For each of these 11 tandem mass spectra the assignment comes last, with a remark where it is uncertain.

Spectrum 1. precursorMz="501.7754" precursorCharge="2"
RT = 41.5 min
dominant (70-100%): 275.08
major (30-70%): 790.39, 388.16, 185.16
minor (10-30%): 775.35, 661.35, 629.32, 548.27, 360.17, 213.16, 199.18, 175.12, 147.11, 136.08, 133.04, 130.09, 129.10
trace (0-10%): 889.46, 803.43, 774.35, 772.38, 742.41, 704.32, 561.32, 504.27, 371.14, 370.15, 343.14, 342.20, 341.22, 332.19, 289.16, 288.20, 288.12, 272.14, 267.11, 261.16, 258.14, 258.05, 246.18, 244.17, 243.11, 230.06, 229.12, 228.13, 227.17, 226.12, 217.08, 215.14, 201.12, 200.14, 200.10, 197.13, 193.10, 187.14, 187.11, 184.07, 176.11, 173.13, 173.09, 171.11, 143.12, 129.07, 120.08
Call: IVELSEANK [0.99]
Precursor mass error: -3.1 ppm
Explained intensity: 32%
Cleavages seen: 7 of 8
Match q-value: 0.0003
Species: Homo sapiens
Matched peaks: 129.10 is y1-H2O, 130.09 is y1-NH3, 147.11 is y1, 185.16 is a2, 213.16 is b2, 261.16 is y2, 288.12 is int SEA, 332.19 is y3, 342.20 is b3, 548.27 is y5, 661.35 is y6, 772.38 is y7-H2O, 790.39 is y7, 889.46 is y8

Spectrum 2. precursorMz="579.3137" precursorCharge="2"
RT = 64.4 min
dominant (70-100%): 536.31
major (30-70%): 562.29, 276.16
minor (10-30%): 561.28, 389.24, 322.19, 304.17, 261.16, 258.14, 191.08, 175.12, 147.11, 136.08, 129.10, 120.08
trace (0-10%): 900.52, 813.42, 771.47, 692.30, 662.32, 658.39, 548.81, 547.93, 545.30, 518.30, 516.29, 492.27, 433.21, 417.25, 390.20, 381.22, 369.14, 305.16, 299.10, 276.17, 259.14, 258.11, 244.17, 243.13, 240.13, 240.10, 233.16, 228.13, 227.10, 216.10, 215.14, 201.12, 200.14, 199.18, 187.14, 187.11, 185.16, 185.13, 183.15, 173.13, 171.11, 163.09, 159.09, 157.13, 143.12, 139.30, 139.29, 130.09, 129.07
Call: EQEILQLER [0.90]
Precursor mass error: +3.5 ppm
Explained intensity: 14%
Cleavages seen: 7 of 8
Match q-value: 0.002
Species: Homo sapiens
Matched peaks: 175.12 is y1, 240.10 is b2-H2O, 258.11 is b2, 304.17 is y2, 369.14 is b3-H2O, 417.25 is y3, 545.30 is y4, 658.39 is y5, 771.47 is y6, 900.52 is y7

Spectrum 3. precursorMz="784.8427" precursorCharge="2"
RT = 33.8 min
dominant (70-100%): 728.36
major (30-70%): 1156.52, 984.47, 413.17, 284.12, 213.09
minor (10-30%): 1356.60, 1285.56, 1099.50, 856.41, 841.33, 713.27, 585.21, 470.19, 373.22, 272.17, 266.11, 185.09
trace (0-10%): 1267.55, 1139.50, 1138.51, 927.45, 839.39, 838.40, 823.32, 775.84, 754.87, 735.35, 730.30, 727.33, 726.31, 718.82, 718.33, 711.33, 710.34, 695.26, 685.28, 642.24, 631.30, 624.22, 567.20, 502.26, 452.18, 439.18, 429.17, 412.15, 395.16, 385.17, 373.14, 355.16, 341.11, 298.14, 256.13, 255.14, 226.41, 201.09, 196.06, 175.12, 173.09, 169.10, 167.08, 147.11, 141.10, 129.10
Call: DPAEGDGAQPEETPR [0.99]
Precursor mass error: -2.7 ppm
Explained intensity: 94%
Cleavages seen: 14 of 14
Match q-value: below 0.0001
Species: Homo sapiens
Matched peaks: 141.10 is int PA-CO, 169.10 is int PA, 173.09 is int AE-CO, 175.12 is y1, 185.09 is a2, 201.09 is int AE, 213.09 is b2, 255.14 is y2-NH3, 256.13 is a3, 266.11 is b3-H2O, 272.17 is y2, 284.12 is b3, 298.14 is int PAE, 355.16 is int QPE, 373.14 is int AEGD, 373.22 is y3, 385.17 is a4, 395.16 is b4-H2O, 413.17 is b4, 452.18 is b5-H2O, 470.19 is b5, 502.26 is y4, 567.20 is b6-H2O, 585.21 is b6, 624.22 is b7-H2O, 631.30 is y5, 642.24 is b7, 685.28 is a8, 695.26 is b8-H2O, 710.34 is y6-H2O, 711.33 is y6-NH3, 713.27 is b8, 718.33 is y14-H2O^2, 718.82 is y14-NH3^2, 727.33 is y14^2, 728.36 is y6, 775.84 is p-H2O^2, 823.32 is b9-H2O, 838.40 is y7-H2O, 839.39 is y7-NH3, 841.33 is b9, 856.41 is y7, 927.45 is y8, 984.47 is y9, 1099.50 is y10, 1138.51 is y11-H2O, 1139.50 is y11-NH3, 1156.52 is y11, 1267.55 is y12-H2O, 1285.56 is y12, 1356.60 is y13

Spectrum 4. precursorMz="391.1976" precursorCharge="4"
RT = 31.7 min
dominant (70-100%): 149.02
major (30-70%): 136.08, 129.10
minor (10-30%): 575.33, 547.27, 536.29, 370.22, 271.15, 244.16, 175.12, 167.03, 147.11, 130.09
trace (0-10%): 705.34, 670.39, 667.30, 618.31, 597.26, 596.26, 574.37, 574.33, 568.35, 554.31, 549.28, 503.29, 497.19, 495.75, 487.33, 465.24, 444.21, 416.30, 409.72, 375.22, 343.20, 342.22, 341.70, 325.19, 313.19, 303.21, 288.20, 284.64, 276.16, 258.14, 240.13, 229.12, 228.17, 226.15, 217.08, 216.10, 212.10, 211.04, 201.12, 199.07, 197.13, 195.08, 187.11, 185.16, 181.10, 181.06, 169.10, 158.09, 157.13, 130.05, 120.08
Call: KVEEEEDESALKR [0.90]
Precursor mass error: -1.2 ppm
Explained intensity: 12%
Cleavages seen: 7 of 12
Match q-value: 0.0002
Species: Homo sapiens
Matched peaks: 158.09 is y1-NH3, 175.12 is y1, 228.17 is b2, 303.21 is y2, 343.20 is y6-H2O^2, 409.72 is y7^2, 416.30 is y3, 465.24 is y8-H2O^2, 487.33 is y4, 574.37 is y5

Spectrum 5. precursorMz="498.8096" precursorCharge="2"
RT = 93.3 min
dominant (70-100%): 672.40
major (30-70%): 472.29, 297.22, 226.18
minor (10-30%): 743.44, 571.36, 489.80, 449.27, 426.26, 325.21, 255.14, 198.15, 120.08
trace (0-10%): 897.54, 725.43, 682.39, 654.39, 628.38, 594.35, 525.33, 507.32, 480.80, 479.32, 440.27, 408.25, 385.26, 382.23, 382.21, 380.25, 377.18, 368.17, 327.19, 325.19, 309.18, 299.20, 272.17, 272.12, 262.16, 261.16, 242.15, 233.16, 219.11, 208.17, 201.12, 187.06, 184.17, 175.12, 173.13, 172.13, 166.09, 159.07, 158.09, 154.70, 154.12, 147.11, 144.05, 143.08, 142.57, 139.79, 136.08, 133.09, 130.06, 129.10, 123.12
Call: KTKNRPPR [0.85]; or other [0.15]
Precursor mass error: +5.8 ppm
Explained intensity: 15%
Cleavages seen: 4 of 7
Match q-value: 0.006
Species: Homo sapiens
Matched peaks: 158.09 is y1-NH3, 175.12 is y1, 255.14 is y2-NH3, 272.17 is y2, 472.29 is b4, 489.80 is p-H2O^2, 507.32 is y4-H2O, 525.33 is y4, 628.38 is b5, 725.43 is b6

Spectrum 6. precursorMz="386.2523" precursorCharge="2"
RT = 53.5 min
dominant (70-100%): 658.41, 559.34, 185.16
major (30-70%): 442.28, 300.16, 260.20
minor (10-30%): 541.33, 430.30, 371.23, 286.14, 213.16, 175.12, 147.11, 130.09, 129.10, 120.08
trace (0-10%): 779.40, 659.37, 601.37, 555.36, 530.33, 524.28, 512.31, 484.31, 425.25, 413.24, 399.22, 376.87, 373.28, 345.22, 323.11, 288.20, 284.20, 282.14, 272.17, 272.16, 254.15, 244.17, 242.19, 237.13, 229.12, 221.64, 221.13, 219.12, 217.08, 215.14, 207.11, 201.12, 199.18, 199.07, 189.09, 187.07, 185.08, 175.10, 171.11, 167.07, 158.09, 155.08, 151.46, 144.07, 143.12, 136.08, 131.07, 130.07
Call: IVEGILK [0.99]
Precursor mass error: -0.2 ppm
Explained intensity: 76%
Cleavages seen: 6 of 6
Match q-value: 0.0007
Species: Homo sapiens
Matched peaks: 129.10 is y1-H2O, 130.09 is y1-NH3, 143.12 is int GI-CO, 147.11 is y1, 171.11 is int GI, 185.16 is a2, 187.07 is int EG, 201.12 is int VE-CO, 213.16 is b2, 229.12 is int VE, 242.19 is y2-H2O, 260.20 is y2, 282.14 is int EGI-H2O, 284.20 is int GIL, 286.14 is int VEG, 300.16 is int EGI, 371.23 is a4, 373.28 is y3, 399.22 is b4, 413.24 is int EGIL, 430.30 is y4, 484.31 is a5, 512.31 is b5, 541.33 is y5-H2O, 559.34 is y5, 658.41 is y6

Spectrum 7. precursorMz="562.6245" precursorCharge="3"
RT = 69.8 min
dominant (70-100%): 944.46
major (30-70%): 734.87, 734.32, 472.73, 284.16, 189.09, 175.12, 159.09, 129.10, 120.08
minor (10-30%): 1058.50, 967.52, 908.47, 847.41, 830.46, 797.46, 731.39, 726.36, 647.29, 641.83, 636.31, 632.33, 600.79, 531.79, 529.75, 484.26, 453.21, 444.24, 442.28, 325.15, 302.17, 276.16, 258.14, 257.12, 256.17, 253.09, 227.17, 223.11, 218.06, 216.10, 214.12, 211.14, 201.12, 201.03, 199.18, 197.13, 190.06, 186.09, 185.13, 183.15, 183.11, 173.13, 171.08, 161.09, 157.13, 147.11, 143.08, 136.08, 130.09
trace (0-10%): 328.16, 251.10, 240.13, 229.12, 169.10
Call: TSILAAANPISGHYDR [0.99]
Precursor mass error: -1.0 ppm
Explained intensity: 45%
Cleavages seen: 11 of 15
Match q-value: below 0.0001
Species: Homo sapiens
Matched peaks: 136.08 is Imm-Y, 161.09 is a2, 171.08 is b2-H2O, 175.12 is y1, 189.09 is b2, 214.12 is int AAA, 240.13 is int ISG-H2O, 256.17 is int LAA, 257.12 is int AAN, 258.14 is int ISG, 284.16 is b3-H2O, 302.17 is b3, 328.16 is int AAAN, 453.21 is y3, 472.73 is y8^2, 529.75 is y9^2, 600.79 is y11^2, 636.31 is y12^2, 647.29 is y5, 734.32 is y6, 847.41 is y7, 944.46 is y8, 1058.50 is y9

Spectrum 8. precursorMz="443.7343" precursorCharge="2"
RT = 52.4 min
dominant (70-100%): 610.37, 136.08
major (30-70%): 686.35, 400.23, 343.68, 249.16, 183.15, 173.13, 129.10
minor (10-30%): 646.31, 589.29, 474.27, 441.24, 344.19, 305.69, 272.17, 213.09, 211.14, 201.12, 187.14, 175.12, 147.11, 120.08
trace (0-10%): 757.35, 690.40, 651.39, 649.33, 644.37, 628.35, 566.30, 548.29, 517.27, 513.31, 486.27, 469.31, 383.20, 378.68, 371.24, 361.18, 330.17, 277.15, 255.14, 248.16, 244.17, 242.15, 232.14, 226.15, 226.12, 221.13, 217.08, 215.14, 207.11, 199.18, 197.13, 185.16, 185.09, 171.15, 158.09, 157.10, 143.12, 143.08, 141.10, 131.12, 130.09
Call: VTPDLGER [0.80]; or other [0.20]
Matched peaks: 158.09 is y1-NH3, 173.13 is a2, 175.12 is y1, 201.12 is b2, 343.68 is y6^2, 361.18 is y3, 474.27 is y4, 589.29 is y5, 686.35 is y6

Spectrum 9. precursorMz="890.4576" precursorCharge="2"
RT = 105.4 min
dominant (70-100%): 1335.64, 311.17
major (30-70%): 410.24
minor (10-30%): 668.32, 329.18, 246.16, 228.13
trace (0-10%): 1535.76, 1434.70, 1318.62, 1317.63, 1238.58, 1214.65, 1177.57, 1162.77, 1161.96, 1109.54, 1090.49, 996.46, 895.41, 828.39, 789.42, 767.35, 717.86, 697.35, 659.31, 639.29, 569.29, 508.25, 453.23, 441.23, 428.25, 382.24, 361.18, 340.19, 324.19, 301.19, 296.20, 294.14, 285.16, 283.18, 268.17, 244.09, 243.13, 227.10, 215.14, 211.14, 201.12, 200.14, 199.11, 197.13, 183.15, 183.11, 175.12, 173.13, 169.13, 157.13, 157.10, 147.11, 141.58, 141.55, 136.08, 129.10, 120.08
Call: unidentified

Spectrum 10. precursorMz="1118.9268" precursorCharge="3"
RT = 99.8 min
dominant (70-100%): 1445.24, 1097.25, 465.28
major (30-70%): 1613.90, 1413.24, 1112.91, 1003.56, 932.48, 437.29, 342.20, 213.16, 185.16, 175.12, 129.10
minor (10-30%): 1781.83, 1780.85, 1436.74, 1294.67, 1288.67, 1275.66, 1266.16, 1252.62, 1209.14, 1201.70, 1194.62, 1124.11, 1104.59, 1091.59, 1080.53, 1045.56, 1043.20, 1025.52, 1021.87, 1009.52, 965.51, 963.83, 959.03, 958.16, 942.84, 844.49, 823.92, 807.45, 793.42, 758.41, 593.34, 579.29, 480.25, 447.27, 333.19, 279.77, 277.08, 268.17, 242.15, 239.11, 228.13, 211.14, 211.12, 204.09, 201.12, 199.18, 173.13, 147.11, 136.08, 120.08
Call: unknown

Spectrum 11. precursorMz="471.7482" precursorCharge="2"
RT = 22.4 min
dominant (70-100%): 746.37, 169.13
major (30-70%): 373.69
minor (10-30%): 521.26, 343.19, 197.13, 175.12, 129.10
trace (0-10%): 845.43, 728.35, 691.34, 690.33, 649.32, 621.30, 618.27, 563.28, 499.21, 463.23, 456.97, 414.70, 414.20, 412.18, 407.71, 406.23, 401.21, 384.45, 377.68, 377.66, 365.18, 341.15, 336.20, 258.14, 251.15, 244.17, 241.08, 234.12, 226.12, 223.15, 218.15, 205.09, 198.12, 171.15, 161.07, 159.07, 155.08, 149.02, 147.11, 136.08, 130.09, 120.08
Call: unidentified

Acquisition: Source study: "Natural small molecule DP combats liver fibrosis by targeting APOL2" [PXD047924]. Sample species: Homo sapiens. Sample details: strain: LX-2; material: hepatic stellate cell lysate (in vitro labeling); comparison: 10 µM DP-PT probe versus 10 µM DP-PT probe plus 50 µM DP. Protease used: trypsin. Fragmentation by HCD; spectra measured on Q Exactive.